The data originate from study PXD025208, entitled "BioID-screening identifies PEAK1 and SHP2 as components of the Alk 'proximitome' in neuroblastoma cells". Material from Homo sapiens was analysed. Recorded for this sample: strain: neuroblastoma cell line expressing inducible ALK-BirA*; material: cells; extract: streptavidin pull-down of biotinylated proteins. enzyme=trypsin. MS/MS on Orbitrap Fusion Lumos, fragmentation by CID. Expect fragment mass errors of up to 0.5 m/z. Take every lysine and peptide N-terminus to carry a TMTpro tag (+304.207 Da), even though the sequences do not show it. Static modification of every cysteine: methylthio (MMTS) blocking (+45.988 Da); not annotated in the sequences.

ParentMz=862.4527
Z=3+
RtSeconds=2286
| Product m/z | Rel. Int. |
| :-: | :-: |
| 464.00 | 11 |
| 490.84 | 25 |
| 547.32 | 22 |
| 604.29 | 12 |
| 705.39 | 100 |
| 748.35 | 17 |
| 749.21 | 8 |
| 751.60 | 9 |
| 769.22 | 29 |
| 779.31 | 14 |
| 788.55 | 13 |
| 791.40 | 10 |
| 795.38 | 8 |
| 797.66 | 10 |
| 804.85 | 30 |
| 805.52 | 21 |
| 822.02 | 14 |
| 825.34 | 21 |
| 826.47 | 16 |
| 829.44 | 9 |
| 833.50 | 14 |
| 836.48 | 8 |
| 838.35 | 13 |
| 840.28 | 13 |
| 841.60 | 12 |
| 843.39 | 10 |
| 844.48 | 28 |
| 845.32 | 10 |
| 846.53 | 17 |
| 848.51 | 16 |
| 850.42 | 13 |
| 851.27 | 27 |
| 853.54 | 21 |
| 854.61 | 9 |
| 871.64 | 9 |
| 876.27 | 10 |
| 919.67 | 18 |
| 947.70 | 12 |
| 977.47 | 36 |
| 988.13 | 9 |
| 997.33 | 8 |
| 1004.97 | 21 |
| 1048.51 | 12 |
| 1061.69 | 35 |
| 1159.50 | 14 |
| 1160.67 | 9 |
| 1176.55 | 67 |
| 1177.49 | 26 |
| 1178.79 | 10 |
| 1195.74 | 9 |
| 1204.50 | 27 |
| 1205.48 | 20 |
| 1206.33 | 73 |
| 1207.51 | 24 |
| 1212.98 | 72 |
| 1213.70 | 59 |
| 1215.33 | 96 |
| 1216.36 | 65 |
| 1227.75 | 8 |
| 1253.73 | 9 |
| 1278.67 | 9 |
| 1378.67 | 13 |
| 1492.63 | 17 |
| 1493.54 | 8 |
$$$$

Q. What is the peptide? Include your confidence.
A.
1. NKEINSDQATQGNISSDR, 99%

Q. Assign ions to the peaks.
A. 490.84 -> b3^2, 547.32 -> b4^2, 604.29 -> b5^2, 705.39 -> b7^2, 748.35 -> y7, 749.21 -> y7 M+1, 804.85 -> b9^2, 833.50 -> b2-H2O, 846.53 -> b10-H2O^2, 876.27 -> y8, 919.67 -> b11^2, 977.47 -> y9, 1004.97 -> b13^2, 1048.51 -> y10, 1061.69 -> b14^2, 1159.50 -> y11-NH3, 1160.67 -> y11-NH3 M+1, 1176.55 -> y11, 1177.49 -> y11 M+1, 1206.33 -> b17^2, 1378.67 -> y13, 1492.63 -> y14, 1493.54 -> y14 M+1

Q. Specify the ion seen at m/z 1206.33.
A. Peak m/z 1206.33 -> b17^2: the first 17 residues (NKEINSDQATQGNISSD), charge 2+.

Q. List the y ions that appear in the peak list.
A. y7, y8, y9, y10, y11, y13 and y14.

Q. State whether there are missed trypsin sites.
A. 1 altogether: after K2.